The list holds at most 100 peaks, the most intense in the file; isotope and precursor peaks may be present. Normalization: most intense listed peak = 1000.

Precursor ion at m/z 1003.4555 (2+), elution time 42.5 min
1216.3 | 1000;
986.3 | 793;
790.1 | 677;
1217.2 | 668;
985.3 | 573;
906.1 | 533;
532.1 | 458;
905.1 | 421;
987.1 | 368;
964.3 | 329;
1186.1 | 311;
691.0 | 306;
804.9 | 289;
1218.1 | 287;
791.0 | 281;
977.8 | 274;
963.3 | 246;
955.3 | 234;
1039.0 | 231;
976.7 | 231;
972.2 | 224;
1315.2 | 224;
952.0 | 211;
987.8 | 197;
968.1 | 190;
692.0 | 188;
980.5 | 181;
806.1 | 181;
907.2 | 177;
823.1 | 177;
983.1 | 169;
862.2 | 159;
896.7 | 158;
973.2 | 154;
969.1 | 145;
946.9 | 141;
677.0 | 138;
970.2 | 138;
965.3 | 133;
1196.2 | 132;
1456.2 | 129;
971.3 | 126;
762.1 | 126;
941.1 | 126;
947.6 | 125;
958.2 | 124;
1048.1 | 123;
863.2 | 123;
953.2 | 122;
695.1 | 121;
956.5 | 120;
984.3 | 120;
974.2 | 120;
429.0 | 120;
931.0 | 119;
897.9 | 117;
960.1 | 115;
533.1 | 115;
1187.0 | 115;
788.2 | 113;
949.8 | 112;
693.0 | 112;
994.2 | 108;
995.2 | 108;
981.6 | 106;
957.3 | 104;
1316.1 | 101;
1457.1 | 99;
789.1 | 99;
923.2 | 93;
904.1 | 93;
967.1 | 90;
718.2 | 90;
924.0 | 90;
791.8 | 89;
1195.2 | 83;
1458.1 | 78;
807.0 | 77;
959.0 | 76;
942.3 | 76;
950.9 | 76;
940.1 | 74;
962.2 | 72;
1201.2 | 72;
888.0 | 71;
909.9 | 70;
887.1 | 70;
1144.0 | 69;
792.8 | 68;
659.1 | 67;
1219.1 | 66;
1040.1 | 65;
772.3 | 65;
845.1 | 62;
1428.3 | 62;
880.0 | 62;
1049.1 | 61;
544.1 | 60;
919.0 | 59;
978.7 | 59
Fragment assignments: 532.1 -> y6, 718.2 -> y8 +SV, 862.2 -> y10 +GS, 1048.1 -> y12 +GE, 1216.3 -> y14 +PA, 946.9 -> y20(2+), 429.0 -> b4, 544.1 -> b5 +D, 691.0 -> b6 +M[Oxidation], 790.1 -> b7 +V, 887.1 -> b8 +P, 958.2 -> b9 +A, 1201.2 -> b12 +GEG, 788.2 -> y9-NH3, 845.1 -> y10-NH3, 772.3 -> b7-H2O, 940.1 -> b9-H2O, 762.1 -> a7, 994.2 -> parent-H2O(2+), 533.1 -> y6 isotope, 791.0 -> b7 isotope, 959.0 -> b9 isotope, 1049.1 -> y12 isotope, 1217.2 -> y14 isotope
Peptide call: [Acetyl]-ATDVDM[Oxidation]VPAGEGSSVGGPSSK [very high]
Modified residues: acetylation on the N-terminus and oxidation on M6; Formula: C81H132N22O35S; Calculated monoisotopic mass: 2004.8946 Da; Error: +0.9 ppm; Explained intensity: 29%; Bonds covered: 11 of 20; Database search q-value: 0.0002; Residues whose order the peaks leave open: T2-V4, G10-E11, S14-V15, G16-K21

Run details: Untargeted LC-MS runs of samples labelled Opuntia (prickly pear cactus), in two groups coded E and EndoR that were acquired on different occasions. The enzyme used for digestion was trypsin. Note that fragmentation was by CID. The fragment scans are low resolution (about ±0.5 m/z).